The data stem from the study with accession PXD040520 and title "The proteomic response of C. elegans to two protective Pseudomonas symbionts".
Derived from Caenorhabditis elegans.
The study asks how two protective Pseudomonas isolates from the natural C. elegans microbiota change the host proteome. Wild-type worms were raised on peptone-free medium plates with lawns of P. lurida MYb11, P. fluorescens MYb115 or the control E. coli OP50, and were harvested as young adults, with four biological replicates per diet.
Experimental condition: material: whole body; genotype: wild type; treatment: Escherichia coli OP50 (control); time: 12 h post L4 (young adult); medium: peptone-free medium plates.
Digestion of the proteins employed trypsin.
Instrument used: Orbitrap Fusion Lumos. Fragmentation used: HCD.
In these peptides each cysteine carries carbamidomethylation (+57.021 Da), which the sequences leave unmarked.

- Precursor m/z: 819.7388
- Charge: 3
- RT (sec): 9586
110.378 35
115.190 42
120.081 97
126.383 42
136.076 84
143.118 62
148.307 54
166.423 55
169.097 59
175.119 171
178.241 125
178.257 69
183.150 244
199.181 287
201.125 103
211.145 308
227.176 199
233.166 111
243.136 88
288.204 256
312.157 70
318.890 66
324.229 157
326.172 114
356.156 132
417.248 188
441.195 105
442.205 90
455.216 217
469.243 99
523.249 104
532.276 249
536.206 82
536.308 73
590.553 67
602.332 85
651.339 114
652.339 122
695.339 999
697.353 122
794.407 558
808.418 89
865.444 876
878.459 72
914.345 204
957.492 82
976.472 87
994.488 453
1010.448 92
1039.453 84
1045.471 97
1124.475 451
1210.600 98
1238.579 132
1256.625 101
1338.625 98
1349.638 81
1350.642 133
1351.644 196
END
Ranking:
1) IIPLPDLDNEDDLEAVYDEIR 0.99
Chemical formula: C108H169N25O40
Calculated monoisotopic mass: 2456.1959 Da
Error: -0.5 ppm
Intensity explained: 60%
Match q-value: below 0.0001
Protein match: Troponin I 4 (tni-4, O44572)
Residues the ladder does not order: L4-D12
Annotated peaks: 136.076 = Y immonium, 175.119 = y1, 183.150 = internal IP-CO, 199.181 = a2, 211.145 = internal IP, 227.176 = b2, 243.136 = internal LE, 288.204 = y2, 324.229 = b3, 326.172 = internal LPD, 417.248 = y3, 532.276 = y4, 536.308 = internal PLPDL, 651.339 = internal PLPDLD, 695.339 = y5, 794.407 = y6, 865.444 = y7, 976.472 = y8-H2O, 994.488 = y8, 1350.642 = b12, 1351.644 = b12 iso1